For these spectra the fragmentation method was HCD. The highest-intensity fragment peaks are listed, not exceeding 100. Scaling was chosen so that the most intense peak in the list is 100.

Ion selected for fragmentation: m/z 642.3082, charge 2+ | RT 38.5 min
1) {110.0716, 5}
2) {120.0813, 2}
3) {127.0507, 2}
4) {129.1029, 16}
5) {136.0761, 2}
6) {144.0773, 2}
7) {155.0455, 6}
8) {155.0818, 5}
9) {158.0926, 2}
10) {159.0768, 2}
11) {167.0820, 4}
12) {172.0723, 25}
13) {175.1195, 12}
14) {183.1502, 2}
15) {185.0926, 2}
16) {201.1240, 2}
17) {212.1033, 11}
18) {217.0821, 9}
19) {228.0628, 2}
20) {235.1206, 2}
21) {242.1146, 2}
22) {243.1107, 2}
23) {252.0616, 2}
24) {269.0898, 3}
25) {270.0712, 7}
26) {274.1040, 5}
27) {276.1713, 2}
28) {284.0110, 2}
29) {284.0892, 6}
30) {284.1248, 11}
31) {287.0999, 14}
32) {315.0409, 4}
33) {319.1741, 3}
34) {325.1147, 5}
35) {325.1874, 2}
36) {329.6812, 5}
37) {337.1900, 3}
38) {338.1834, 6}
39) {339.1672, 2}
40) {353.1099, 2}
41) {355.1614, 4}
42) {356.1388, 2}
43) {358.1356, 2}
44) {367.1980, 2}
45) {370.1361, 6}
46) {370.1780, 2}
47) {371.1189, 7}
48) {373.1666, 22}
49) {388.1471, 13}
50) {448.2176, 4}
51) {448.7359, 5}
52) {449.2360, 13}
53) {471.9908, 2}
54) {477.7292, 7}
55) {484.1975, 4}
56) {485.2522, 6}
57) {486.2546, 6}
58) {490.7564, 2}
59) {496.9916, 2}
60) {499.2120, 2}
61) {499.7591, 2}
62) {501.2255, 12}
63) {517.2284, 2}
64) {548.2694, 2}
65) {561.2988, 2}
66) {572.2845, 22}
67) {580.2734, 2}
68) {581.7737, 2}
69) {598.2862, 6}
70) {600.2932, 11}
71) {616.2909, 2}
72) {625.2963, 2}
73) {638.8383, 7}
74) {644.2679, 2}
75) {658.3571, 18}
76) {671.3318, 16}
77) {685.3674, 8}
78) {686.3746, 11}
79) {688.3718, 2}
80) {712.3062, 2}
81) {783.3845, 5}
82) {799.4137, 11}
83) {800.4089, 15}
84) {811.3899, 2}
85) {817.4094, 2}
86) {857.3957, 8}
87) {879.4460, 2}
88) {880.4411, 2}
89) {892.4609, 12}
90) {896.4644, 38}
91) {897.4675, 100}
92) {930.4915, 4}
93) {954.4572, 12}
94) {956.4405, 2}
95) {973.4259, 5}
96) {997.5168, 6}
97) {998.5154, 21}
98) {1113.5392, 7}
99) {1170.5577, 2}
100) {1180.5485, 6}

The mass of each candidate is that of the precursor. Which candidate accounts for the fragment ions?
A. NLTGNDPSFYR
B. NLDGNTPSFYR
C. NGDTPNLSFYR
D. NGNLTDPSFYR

C fits best. Matching the b and y ions to the spectrum gives 4 for A, 4 for B, 12 for C and 6 for D.

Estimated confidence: 99%
Fragment ions: immonium F = 120.08, immonium Y = 136.08, a2 = 144.08, b2-NH3 = 155.05, y1-NH3 = 158.09, b2 = 172.07, y1 = 175.12, b3-H2O = 269.09, b3-NH3 = 270.07, internal GDT = 274.10, b3 = 287.10, internal PNL = 325.19, y2 = 338.18, b4-H2O = 370.14, b4-NH3 = 371.12, b4 = 388.15, y7²⁺ = 448.74, y3 = 485.25, y4 = 572.28, y5 = 685.37, y6 = 799.41, y7-NH3 = 879.45, y7 = 896.46, y8 = 997.52